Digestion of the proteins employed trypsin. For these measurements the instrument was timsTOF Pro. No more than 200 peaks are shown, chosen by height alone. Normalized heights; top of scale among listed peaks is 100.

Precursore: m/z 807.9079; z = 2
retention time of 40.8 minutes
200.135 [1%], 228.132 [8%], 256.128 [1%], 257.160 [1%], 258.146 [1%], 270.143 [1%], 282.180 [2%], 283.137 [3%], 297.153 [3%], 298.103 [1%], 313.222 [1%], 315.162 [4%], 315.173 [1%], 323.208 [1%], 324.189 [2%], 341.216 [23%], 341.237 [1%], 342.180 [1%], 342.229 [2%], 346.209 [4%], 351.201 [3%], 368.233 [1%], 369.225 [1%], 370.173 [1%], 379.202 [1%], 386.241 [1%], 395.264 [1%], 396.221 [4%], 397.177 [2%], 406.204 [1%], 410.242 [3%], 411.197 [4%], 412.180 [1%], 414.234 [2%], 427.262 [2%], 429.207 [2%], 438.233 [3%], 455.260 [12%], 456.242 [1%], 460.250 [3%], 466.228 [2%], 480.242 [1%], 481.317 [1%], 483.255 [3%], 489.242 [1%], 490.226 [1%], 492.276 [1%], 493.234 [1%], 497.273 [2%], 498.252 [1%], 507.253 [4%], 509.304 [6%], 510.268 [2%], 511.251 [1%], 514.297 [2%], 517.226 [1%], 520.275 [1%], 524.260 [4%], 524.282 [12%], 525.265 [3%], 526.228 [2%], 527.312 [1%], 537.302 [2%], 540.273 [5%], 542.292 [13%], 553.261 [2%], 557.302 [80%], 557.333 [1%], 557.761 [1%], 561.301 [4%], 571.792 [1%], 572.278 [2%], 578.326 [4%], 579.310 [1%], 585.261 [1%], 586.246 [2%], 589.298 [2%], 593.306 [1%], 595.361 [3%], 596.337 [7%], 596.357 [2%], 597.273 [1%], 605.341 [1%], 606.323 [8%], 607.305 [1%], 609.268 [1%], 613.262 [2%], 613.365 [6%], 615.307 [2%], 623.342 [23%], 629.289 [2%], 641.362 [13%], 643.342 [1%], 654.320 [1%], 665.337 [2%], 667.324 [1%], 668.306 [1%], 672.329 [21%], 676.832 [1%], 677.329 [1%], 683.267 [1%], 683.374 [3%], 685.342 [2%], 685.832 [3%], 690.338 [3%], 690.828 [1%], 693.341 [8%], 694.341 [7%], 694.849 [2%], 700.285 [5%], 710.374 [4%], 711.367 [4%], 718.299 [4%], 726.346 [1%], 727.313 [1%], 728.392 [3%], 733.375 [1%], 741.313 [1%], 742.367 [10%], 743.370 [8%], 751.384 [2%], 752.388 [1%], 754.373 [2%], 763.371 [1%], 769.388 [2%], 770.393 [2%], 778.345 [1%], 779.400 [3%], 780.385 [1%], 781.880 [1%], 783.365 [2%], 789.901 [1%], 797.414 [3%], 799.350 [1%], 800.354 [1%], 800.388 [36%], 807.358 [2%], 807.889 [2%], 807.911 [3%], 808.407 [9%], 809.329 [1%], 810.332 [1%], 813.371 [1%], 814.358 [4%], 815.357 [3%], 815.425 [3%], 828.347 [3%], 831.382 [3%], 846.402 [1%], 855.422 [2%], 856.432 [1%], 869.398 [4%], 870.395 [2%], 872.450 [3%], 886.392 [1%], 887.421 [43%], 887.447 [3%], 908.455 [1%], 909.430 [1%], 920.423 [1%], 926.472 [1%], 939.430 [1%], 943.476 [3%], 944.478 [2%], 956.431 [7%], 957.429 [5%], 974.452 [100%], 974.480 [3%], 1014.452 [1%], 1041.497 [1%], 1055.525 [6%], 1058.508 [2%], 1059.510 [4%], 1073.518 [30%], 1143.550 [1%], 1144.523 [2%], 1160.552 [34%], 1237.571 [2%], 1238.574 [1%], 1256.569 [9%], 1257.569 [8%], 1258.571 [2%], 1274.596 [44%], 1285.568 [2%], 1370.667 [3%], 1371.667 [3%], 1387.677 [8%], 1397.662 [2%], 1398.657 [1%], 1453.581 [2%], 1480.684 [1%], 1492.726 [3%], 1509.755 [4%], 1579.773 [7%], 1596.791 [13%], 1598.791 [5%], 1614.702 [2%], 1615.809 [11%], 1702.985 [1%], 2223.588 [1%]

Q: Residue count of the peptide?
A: Its length is 16 residues.

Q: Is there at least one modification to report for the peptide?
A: No, nothing to report.

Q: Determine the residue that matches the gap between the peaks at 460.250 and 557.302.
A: They sit 97.052 apart, and that matches proline (P) (residue mass 97.053).

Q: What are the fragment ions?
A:
346.209  y3 +AQK
460.250  y4 +N
557.302  y5 +P
672.329  y6 +D
800.388  y8 +GA
887.421  y9 +S
974.452  y10 +S
1073.518  y11 +V
1160.552  y12 +S
1274.596  y13 +N
1387.677  y14 +L
228.132  b2 +NL
341.216  b3 +L
455.260  b4 +N
542.292  b5 +S
641.362  b6 +V
728.392  b7 +S
815.425  b8 +S
872.450  b9 +G
943.476  b10 +A
1058.508  b11 +D
257.160  y2-H2O
258.146  y2-NH3
540.273  y5-NH3
654.320  y6-H2O
726.346  y7-NH3
783.365  y8-NH3
629.289  y13-NH3(2+)
685.342  y14-H2O(2+)
685.832  y14-NH3(2+)
742.367  y15-NH3(2+)
323.208  b3-H2O
324.189  b3-NH3
438.233  b4-NH3
524.282  b5-H2O
711.367  b7-NH3
797.414  b8-H2O
855.422  b9-NH3
313.222  a3
427.262  a4
514.297  a5
613.365  a6
807.911  parent(2+)
283.137  int(PNA)
411.197  int(PNAQ)
414.234  int(LNSV)
856.432  b9-NH3 13C
944.478  b10 13C

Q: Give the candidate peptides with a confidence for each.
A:
* NLLNSVSSGADPNAQK (0.99)